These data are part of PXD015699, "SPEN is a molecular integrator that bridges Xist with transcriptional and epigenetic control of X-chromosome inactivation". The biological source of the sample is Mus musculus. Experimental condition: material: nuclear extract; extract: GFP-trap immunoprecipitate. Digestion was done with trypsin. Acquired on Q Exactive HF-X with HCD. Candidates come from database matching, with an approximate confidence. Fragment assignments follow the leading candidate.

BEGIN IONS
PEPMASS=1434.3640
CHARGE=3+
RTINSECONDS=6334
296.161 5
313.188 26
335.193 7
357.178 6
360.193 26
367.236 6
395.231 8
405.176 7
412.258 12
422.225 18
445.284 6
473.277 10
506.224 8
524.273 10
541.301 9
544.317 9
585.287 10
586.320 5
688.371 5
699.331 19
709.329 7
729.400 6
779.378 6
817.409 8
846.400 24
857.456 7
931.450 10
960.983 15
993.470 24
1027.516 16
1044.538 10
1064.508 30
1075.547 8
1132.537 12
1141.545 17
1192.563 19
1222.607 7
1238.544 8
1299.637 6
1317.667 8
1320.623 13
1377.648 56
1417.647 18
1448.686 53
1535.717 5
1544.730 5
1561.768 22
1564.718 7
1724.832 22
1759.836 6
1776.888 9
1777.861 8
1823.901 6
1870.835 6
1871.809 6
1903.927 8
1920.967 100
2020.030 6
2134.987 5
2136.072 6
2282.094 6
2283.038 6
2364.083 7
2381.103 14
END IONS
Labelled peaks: 335.193 y3, 422.225 y4, 585.287 y5, 699.331 y6, 846.400 y7, 993.470 y8, 1064.508 y9, 1192.563 y10, 1320.623 y11, 1377.648 y12, 1448.686 y13, 1561.768 y14, 1724.832 y15, 1823.901 y16, 1920.967 y17, 960.983 y17 2+, 2020.030 y18, 313.188 b3, 412.258 b4, 541.301 b5, 688.371 b6, 817.409 b7, 931.450 b8, 1044.538 b9, 2282.094 b21, 1141.545 b21 2+, 1544.730 y14-NH3, 1903.927 y17-NH3, 296.161 b3-NH3, 395.231 b4-NH3, 524.273 b5-NH3, 1027.516 b9-NH3, 1299.637 b12-H2O, 779.378 b14-NH3 2+, 1759.836 b16-NH3, 1132.537 b21-H2O 2+, 357.178 ENI internal, 360.193 PVY internal, 405.176 FAAD internal, 473.277 PVYI internal, 544.317 PVYIA internal
Best match: QALVEFENIDSAKECVTFAADVPVYIAGQQAFFNYSTSK (confident, 99%)
Modifications: none
Formula: C195H290N46O62S
Theoretical neutral mass: 4300.0674 Da
Precursor error: +0.6 ppm
Explained intensity: 80%
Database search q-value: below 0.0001
Protein: Heterogeneous nuclear ribonucleoprotein L-like (Hnrnpll, Q921F4)
Location: 162-200
Organism: Mus musculus
Measured neutral mass: 4300.070 Da